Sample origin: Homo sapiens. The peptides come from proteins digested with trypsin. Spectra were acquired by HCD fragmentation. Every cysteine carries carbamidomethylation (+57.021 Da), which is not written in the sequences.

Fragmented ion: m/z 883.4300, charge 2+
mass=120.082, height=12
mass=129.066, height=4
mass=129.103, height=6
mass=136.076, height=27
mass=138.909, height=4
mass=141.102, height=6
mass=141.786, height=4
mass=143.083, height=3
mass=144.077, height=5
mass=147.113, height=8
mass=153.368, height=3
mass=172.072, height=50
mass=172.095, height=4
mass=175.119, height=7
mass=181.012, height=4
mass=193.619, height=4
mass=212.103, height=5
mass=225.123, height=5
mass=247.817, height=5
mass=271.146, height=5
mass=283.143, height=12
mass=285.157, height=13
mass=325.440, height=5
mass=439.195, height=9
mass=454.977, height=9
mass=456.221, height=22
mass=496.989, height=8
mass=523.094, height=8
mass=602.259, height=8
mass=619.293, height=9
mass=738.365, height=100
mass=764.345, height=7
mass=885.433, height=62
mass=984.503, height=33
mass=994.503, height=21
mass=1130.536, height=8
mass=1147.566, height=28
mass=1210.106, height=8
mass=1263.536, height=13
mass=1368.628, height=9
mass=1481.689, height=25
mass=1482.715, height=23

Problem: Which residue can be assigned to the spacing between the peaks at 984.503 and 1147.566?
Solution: The difference is 163.063, which corresponds to tyrosine (Y), residue mass 163.063.

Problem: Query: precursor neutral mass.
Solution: It comes to 1764.845 Da, via (m/z − 1.00728) × 2.

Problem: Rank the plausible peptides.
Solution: (carb)-QLGGGYYVFPGASHNR 99%

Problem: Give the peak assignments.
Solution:
- 120.082: F immonium
- 129.066: int(GA)
- 136.076: Y immonium
- 144.077: a1
- 172.072: b1
- 175.119: y1
- 285.157: b2
- 439.195: b5-NH3
- 456.221: b5
- 602.259: b6-NH3
- 738.365: y7
- 764.345: b7-H2O
- 885.433: y8
- 984.503: y9
- 1130.536: y10-NH3
- 1147.566: y10
- 1481.689: y14

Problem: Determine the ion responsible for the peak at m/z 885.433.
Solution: The peak at m/z 885.433 comes from y8, that is, the last 8 residues (FPGASHNR), charge 1+.